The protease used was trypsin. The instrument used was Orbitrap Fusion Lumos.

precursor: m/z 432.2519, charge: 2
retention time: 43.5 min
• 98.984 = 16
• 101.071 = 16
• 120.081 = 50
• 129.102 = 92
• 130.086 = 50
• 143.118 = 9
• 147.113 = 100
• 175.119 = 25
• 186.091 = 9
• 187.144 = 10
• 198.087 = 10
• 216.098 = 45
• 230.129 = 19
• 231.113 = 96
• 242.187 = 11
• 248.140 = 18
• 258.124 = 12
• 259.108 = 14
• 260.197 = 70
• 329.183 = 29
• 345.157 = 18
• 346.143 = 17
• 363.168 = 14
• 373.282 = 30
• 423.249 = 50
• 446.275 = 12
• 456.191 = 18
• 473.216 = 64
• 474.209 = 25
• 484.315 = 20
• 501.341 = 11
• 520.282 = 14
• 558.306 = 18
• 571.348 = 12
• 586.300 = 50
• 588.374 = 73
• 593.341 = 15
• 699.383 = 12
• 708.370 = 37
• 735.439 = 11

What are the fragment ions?
y1	147.113
y2	260.197
y3	373.282
y4	501.341
y5	588.374
y6	735.439
b3	363.168
y1-H2O	129.102
y1-NH3	130.086
y2-H2O	242.187
y4-NH3	484.315
y5-NH3	571.348
b2-H2O	258.124
b2-NH3	259.108
b3-H2O	345.157
b3-NH3	346.143
b4-H2O	473.216
b5-H2O	586.300
b6-H2O	699.383
a1	101.071
a2	248.140
precursor-H2O++	423.249
int(SQ-H2O)	198.087
int(SQ)	216.098
int(SQI)	329.183
F immonium	120.081

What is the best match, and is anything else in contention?
QFSQILK
Probability: 0.99